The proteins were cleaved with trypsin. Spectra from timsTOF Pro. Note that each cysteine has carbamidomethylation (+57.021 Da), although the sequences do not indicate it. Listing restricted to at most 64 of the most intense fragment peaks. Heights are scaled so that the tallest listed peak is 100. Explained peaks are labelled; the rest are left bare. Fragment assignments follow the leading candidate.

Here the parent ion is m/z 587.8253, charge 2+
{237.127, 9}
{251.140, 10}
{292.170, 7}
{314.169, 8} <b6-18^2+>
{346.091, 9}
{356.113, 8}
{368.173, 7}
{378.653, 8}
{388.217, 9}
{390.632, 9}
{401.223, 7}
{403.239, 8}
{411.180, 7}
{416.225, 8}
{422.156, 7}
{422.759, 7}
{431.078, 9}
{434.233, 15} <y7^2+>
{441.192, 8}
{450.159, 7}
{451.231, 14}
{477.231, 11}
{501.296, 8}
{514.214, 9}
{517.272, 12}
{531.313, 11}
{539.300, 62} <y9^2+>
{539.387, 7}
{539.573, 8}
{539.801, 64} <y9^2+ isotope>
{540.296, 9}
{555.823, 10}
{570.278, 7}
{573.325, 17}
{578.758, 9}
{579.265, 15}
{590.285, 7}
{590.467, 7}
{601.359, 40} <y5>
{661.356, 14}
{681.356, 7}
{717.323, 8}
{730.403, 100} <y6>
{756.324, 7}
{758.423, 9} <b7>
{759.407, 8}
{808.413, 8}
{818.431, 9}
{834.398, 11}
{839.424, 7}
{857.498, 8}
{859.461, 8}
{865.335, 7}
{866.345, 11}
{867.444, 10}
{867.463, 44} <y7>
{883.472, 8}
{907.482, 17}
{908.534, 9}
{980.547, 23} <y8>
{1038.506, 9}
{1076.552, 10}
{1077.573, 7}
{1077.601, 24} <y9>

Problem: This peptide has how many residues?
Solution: Peptide length = 10 residues.

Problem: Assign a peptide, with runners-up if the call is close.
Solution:
#1 PPLHEALLER: 99%